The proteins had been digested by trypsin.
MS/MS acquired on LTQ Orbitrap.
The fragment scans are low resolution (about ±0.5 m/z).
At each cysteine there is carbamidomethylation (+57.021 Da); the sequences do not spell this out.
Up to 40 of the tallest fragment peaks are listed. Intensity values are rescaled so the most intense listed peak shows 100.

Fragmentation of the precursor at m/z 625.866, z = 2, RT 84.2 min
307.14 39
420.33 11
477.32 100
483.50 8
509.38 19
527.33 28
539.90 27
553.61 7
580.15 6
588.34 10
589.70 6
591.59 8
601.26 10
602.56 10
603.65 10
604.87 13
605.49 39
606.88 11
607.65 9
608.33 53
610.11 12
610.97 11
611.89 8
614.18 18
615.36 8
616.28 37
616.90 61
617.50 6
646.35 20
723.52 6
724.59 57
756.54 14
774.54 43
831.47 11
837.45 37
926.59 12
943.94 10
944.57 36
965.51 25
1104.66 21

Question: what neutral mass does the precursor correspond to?
A neutral mass of 1249.717 Da follows from (m/z − 1.00728) × 2.

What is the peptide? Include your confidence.
ATIQILQGICK[Label:13C(6)], almost certain

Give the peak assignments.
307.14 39 ?
420.33 11 ?
477.32 100 ?
483.50 8 y8(2+)
509.38 19 ?
527.33 28 b5
539.90 27 y9(2+)
553.61 7 ?
580.15 6 ?
588.34 10 ?
589.70 6 ?
591.59 8 ?
601.26 10 ?
602.56 10 ?
603.65 10 ?
604.87 13 ?
605.49 39 ?
606.88 11 ?
607.65 9 ?
608.33 53 ?
610.11 12 ?
610.97 11 ?
611.89 8 ?
614.18 18 ?
615.36 8 ?
616.28 37 ?
616.90 61 precursor-18(2+)
617.50 6 ?
646.35 20 ?
723.52 6 ?
724.59 57 y6
756.54 14 ?
774.54 43 ?
831.47 11 ?
837.45 37 y7
926.59 12 ?
943.94 10 ?
944.57 36 ?
965.51 25 y8
1104.66 21 ?